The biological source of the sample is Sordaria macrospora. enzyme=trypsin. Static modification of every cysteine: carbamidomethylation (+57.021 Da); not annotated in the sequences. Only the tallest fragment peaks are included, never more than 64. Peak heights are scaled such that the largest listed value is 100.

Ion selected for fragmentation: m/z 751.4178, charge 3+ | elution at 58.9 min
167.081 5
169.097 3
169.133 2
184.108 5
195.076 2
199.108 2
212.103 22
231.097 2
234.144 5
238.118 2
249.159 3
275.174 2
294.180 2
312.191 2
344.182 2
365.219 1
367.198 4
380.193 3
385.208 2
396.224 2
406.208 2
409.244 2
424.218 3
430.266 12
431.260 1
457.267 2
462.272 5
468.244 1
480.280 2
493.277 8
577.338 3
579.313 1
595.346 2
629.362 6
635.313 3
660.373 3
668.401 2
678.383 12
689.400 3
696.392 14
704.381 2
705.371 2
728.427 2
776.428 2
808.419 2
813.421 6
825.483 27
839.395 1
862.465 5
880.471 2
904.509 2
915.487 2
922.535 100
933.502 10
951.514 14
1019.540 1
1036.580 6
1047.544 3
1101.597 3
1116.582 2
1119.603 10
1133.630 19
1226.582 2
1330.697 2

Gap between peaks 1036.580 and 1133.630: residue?
A difference of 97.050 is observed; it matches proline (P), residue mass 97.053.

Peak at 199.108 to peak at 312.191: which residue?
Difference 113.083, in line with leucine or isoleucine (L/I) (residue mass 113.084).

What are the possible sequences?
TPLPTSVPSAPAPNPPVAQPVSK
Match confidence: confident

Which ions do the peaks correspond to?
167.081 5 n/a
169.097 3 AP internal
169.133 2 n/a
184.108 5 PN-CO internal
195.076 2 n/a
199.108 2 b2
212.103 22 PN internal
231.097 2 n/a
234.144 5 y2
238.118 2 n/a
249.159 3 n/a
275.174 2 n/a
294.180 2 b3-H2O
312.191 2 b3
344.182 2 n/a
365.219 1 PPVA internal
367.198 4 n/a
380.193 3 PAPN internal
385.208 2 PTSV internal
396.224 2 PVAQ internal
406.208 2 PNPP internal
409.244 2 b4
424.218 3 PSAPA internal
430.266 12 y4
431.260 1 n/a
457.267 2 n/a
462.272 5 n/a
468.244 1 n/a
480.280 2 n/a
493.277 8 PPVAQ internal
577.338 3 n/a
579.313 1 b6-H2O
595.346 2 PLPTSV internal
629.362 6 y6
635.313 3 n/a
660.373 3 n/a
668.401 2 a7
678.383 12 b7-H2O
689.400 3 n/a
696.392 14 b7
704.381 2 n/a
705.371 2 n/a
728.427 2 y7
776.428 2 n/a
808.419 2 n/a
813.421 6 n/a
825.483 27 y8
839.395 1 n/a
862.465 5 b9-H2O
880.471 2 b9
904.509 2 n/a
915.487 2 n/a
922.535 100 y9
933.502 10 b10-H2O
951.514 14 b10
1019.540 1 n/a
1036.580 6 y10
1047.544 3 n/a
1101.597 3 b12-H2O
1116.582 2 n/a
1119.603 10 b12
1133.630 19 y11
1226.582 2 n/a
1330.697 2 b14